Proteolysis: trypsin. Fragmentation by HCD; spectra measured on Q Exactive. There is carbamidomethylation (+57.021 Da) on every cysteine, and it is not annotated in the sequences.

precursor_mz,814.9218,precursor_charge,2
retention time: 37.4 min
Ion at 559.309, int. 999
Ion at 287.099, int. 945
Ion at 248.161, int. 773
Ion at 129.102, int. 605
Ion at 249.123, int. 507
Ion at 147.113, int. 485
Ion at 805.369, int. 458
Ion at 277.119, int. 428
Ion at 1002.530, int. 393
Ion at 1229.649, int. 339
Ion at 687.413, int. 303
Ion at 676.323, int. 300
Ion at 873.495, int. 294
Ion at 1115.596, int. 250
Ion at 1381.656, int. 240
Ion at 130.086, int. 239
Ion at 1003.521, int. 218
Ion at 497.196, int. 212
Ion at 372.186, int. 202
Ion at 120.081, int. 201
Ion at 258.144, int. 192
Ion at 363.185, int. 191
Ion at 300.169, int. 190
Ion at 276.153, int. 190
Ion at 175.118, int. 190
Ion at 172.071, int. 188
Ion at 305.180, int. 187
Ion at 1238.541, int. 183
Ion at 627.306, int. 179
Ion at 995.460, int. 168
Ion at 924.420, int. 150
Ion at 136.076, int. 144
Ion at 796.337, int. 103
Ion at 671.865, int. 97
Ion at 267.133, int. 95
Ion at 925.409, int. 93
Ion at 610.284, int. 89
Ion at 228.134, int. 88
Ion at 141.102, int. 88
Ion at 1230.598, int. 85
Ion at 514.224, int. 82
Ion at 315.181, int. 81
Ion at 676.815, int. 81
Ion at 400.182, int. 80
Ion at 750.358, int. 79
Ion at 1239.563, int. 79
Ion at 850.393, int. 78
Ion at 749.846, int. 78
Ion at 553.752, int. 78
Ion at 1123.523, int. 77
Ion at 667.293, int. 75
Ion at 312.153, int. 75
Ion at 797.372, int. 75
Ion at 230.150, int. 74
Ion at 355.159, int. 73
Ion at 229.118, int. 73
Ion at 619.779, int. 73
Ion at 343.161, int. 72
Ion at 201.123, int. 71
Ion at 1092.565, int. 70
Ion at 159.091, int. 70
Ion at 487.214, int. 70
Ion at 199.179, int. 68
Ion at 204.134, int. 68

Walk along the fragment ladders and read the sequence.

Neutral mass 1627.829 Da (precursor m/z 814.9218, 2+).

y ladder (C-terminus first), start = water + proton (19.018):
y1 147.113: +128.095 = K
y2 248.161: +101.048 = T
y3 363.185: +115.024 = D
y5 559.309: +196.124 = a mass that would fit P + V
y6 687.413: +128.104 = K
y7 873.495: +186.082 = W
y8 1002.530: +129.035 = E
y9 1115.596: +113.066 = L/I
y10 1229.649: +114.053 = N
Interval from the last y ion to the full peptide (MH+): 399.19 = unidentified residues

b-ion ladder, read starting at the N-terminus, from a single proton (1.007):
b2 172.071: +171.064 = a mass that would fit G + N
b3 287.099: +115.028 = D
b4 400.182: +113.083 = L/I
b5 514.224: +114.042 = N
b6 627.306: +113.082 = L/I
b 1381.656: +754.350 = unidentified residues
From: last b ion; to: whole peptide (MH+ - H2O); difference: 229.17 = unidentified residues

Putting the steps together: <gap 171.064>DLNLEWK<gap 196.124>DTK. This is not a full sequence. Each L may be isoleucine.

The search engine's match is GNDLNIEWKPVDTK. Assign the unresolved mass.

GN accounts for the 171.064 gap (calc. 171.064).
PV accounts for the 196.124 gap (calc. 196.121).
Calculated mass 1627.821 Da; observed 1627.829 Da.

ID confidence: very high
Peak identities: 559.309: y5, 287.099: b3, 248.161: y2, 129.102: y1-H2O, 147.113: y1, 1002.530: y8, 1229.649: y10, 687.413: y6, 873.495: y7, 1115.596: y9, 1381.656: b12, 130.086: y1-NH3, 497.196: b5-NH3, 372.186: a4, 363.185: y3, 172.071: b2, 627.306: b6, 924.420: b8-H2O, 671.865: y11^2, 925.409: b8-NH3, 610.284: b6-NH3, 228.134: int. LN, 514.224: b5, 315.181: int. WK, 400.182: b4, 312.153: int. PVD, 230.150: y2-H2O, 229.118: int. DL, 343.161: int. NDL, 201.123: int. DL-CO, 159.091: imm W